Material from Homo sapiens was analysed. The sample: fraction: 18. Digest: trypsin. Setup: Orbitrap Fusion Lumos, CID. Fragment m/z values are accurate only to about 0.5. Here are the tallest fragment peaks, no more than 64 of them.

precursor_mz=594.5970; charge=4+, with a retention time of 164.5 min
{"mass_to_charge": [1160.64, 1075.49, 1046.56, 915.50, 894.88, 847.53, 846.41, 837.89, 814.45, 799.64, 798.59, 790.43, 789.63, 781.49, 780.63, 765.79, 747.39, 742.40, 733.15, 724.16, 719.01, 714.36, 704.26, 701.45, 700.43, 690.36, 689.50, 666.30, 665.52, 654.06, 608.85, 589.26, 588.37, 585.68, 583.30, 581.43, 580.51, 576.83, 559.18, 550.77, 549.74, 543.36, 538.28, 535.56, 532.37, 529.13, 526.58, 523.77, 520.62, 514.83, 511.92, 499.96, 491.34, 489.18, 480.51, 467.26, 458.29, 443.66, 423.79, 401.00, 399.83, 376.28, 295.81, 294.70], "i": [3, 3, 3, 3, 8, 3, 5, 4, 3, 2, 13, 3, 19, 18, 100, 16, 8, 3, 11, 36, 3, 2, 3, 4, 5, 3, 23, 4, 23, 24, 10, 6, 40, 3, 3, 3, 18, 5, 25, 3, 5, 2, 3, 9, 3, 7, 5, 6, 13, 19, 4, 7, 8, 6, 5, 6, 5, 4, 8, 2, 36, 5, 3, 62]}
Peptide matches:
#1 (tmt)-LEQFVSILM(ox)ASIPLPDK(tmt) - confident
Modifications: a TMT 6/10/11-plex tag on the N-terminus, oxidation on M9 and a TMT 6/10/11-plex tag on K17 | Chemical formula: C104[13C]8H185N21[15N]2O30S | Calculated mass: 2374.3588 Da | Explained intensity: 69% | Backbone bonds with an ion: 11 of 16 | From protein: Purine nucleoside phosphorylase (PNP, P00491) | Taxon: Homo sapiens | Order taken from the database: L1-F4, S6-I7, P13-L14
Annotation: 780.63 is b12-H2O++ | 294.70 is y3++ | 588.37 is y3 | 399.83 is y5++ | 724.16 is b11-H2O++ | 654.06 is b9++ | 665.52 is y10++ | 689.50 is b10++ | 789.63 is b12++ | 580.51 is b8++ | 765.79 is y12++ | 798.59 is y5 | 733.15 is b11++ | 608.85 is y9++ | 535.56 is y8++ | 423.79 is b5++ | 747.39 is b4 | 491.34 is y2 | 589.26 is y3 isotope | 376.28 is y1 | 846.41 is b5 | 915.50 is b6-H2O | 1046.56 is b7 | 847.53 is b5 isotope | 799.64 is y5 isotope